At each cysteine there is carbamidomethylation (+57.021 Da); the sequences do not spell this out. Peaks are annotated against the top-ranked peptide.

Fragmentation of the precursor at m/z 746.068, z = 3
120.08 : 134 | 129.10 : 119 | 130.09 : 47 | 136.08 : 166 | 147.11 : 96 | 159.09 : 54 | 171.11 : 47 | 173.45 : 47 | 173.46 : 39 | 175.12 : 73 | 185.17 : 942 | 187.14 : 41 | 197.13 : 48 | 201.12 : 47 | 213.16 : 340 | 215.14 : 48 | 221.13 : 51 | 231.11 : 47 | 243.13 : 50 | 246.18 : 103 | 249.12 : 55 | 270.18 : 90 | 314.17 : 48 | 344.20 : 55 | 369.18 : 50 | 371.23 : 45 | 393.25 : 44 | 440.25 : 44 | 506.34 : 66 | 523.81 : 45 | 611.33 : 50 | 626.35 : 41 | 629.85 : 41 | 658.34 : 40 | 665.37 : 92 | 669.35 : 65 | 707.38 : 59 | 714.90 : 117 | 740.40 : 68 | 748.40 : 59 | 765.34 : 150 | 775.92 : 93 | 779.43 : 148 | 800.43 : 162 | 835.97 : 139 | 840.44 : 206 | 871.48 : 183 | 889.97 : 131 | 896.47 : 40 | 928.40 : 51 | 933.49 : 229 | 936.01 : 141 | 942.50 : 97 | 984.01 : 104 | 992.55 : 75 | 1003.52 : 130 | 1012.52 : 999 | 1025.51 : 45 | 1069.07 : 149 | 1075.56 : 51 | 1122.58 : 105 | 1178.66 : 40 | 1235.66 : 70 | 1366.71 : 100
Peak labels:
y1 +K 147.11
y2 +V 246.18
y3 +F 393.25
y3²⁺ 197.13
y4 +L 506.34
y9 1122.58
y10 +I 1235.66
y11 +M 1366.71
y12²⁺ +I 740.40
y13²⁺ +A 775.92
y14²⁺ +E 840.44
y15²⁺ +V 889.97
y16²⁺ +S 933.49
y17²⁺ +T 984.01
y18²⁺ +G 1012.52
y19²⁺ +L 1069.07
b2 +VL 213.16
b3 +G 270.18
b4 +T 371.23
y1-H2O 129.10
y1-NH3 130.09
y8-H2O 1003.52
b5-H2O 440.25
a2 185.17
LG internal 171.11
IT-CO internal 187.14
IT internal 215.14
EAI internal 314.17
imm. F 120.08
Call: VLGTSVEAIMITEDRDLFVK (very high, 99%)
Modifications: none
Chemical formula: C99H166N24O32S
Monoisotopic mass: 2235.1821 Da
Intensity explained: 64%
Order not shown by the fragments: T12-D16

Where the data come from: Conditions of this sample: organism: mouse cecal microbiota; treatment: 100% U-13C glucose labelling; medium: deoxygenated M9 medium with 0.3 g/L sodium thioglycolate; setting: anaerobic incubation. The sample was digested using trypsin. Precursors were fragmented using HCD; instrument: Orbitrap Fusion Lumos.